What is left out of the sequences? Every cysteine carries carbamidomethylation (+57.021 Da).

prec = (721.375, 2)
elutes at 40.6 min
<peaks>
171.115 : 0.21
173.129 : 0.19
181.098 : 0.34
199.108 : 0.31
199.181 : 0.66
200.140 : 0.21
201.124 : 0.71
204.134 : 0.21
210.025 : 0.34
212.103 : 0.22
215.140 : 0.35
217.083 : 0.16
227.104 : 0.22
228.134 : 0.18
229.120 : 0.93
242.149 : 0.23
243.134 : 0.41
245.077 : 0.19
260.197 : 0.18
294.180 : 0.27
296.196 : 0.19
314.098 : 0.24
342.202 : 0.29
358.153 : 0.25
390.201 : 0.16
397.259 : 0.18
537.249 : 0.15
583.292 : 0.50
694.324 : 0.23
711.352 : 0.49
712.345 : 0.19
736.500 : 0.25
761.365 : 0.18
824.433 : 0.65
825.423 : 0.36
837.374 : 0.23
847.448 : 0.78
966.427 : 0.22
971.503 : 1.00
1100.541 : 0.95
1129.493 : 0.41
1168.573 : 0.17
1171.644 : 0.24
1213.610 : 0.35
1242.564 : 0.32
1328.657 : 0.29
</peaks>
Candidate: LDIEFLQCYIK
Match probability: 99%
Modifications: only the fixed ones | Intensity explained: 47% | Cleavages seen: 8 of 10 | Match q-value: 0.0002 | Measured neutral mass: 1440.735 Da | Residues the ladder does not order: C8-Y9, I10-K11
Assigned peaks:
y(2) 260.20
y(4) 583.29
y(5) 711.35
y(6) 824.43
y(7) 971.50
y(8) 1100.54
y(10) 1328.66
b(2) 229.12
b(3) 342.20
y(5)-NH3 694.32
a(2) 201.12
int IE-CO 215.14
int LQ 242.15
int IE 243.13
int IEF 390.20

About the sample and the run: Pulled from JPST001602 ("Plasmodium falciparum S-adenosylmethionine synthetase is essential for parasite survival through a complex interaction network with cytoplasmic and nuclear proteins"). Recorded for this sample: organism: Plasmodium falciparum; strain: NF54; extract: streptavidin pull-down of biotinylated proteins; method: nanoLC-MS/MS Orbitrap Exploris 480 DDA positive mode. Digested with trypsin. The fragments were produced by HCD.